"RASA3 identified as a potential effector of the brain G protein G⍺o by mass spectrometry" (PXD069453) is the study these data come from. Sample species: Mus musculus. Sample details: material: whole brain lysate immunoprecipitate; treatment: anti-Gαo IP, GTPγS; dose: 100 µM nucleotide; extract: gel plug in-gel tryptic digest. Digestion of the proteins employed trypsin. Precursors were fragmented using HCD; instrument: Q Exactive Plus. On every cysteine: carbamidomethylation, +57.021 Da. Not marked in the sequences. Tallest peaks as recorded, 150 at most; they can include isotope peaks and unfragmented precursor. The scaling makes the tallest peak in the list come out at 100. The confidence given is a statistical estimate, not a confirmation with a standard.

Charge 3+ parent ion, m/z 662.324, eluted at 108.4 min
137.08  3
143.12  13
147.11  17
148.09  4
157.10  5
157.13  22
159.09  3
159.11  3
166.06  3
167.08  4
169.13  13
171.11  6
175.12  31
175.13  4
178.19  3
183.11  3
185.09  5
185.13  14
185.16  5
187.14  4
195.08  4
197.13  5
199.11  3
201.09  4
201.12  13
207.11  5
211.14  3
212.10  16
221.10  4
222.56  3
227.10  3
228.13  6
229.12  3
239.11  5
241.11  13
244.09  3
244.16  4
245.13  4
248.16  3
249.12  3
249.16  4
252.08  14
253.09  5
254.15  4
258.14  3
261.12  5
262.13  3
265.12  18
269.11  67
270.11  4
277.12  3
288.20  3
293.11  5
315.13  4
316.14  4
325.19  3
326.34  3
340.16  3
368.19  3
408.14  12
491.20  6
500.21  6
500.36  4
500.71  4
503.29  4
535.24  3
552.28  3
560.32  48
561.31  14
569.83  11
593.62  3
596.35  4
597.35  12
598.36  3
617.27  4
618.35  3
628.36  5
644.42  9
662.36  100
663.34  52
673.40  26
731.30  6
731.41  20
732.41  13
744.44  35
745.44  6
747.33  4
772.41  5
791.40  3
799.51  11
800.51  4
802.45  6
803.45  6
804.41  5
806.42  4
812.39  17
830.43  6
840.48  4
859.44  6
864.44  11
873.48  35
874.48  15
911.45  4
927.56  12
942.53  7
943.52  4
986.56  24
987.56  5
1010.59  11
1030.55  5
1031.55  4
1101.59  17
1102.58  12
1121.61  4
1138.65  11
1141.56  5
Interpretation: MHTTFEHDIQ(deam)ALGTQVR
Conf.: high
Modifications: deamidation on Q10
Calculated monoisotopic mass: 1983.9473 Da
Explained intensity: 33%
Cleavages seen: 9 of 16
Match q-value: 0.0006
Source protein: Spectrin beta chain, non-erythrocytic 1 (Sptbn1, Q62261)
Organism: Mus musculus
Measured neutral mass: 1983.950 Da
Residues the ladder does not order: M1-H2, T3-H7, T14-V16
Fragment ions: y1 175.12; b4-18(2+) 227.10; a2 241.11; b2 269.11; b2 M+1 270.11; b8-18(2+) 491.20; b8(2+) 500.21; b8(2+) M+1 500.71; y4 503.29; y5 560.32; y5 M+1 561.31; y6 673.40; y7 744.44; y7 M+1 745.44; y8 873.48; y8 M+1 874.48; y9 986.56; y9 M+1 987.56; y10 1101.59